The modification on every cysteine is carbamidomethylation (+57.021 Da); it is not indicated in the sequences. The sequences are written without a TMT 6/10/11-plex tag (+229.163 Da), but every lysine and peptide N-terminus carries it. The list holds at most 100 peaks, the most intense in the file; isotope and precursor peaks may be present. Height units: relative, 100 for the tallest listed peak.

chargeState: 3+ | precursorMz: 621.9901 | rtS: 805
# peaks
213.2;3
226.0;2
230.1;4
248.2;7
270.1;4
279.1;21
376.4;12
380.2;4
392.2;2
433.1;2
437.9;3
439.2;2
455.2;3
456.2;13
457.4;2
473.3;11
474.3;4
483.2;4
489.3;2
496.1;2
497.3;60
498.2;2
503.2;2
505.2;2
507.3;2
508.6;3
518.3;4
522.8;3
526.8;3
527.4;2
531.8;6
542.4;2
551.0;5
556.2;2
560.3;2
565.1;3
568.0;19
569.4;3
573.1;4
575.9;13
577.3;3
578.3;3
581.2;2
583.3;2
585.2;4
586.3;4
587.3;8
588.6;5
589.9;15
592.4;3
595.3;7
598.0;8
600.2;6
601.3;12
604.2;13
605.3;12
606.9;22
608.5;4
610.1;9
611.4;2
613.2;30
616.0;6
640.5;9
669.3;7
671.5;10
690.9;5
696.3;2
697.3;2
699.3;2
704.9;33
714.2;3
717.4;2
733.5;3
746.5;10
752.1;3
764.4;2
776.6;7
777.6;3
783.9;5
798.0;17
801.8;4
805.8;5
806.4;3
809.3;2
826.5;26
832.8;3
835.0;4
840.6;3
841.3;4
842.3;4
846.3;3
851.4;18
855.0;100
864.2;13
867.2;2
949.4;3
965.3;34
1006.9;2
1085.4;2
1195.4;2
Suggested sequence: GPALTPIRDEEWGGH
Confidence: confident, 99%
Close rivals: none
Modifications: only the fixed ones; Elemental formula: C80[13C]4H127N22[15N]O25; Matched intensity: 31%; Cleavages seen: 9 of 14; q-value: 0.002; Source protein: Lipolysis-stimulated lipoprotein receptor (LSR, Q86X29); Residues: 449-463; Species: Homo sapiens; Neutral mass: 1862.948 Da; Specificity: one end was not made by the enzyme
Marked peaks: 213.2 y2+, 270.1 y3+, 455.2 b3+, 456.2 y4+, 457.4 y4+ M+1, 518.3 b8++, 575.9 b9++, 585.2 y5+, 640.5 b10++, 669.3 b5+, 704.9 b11++, 714.2 y6+, 798.0 b12++, 826.5 b13++, 855.0 b14++, 1195.4 y10+

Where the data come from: Taxonomy: Homo sapiens. The sample: material: cells (streptavidin-enriched proximity-labeled proteins); genotype: doxycycline-inducible AT1R-APEX overexpression; extract: biotin-streptavidin enrichment; method: TMT multiplexed labeling, Orbitrap. Protease used: trypsin. Fragment ions were generated by CID. The fragment scans are low resolution (about ±0.5 m/z).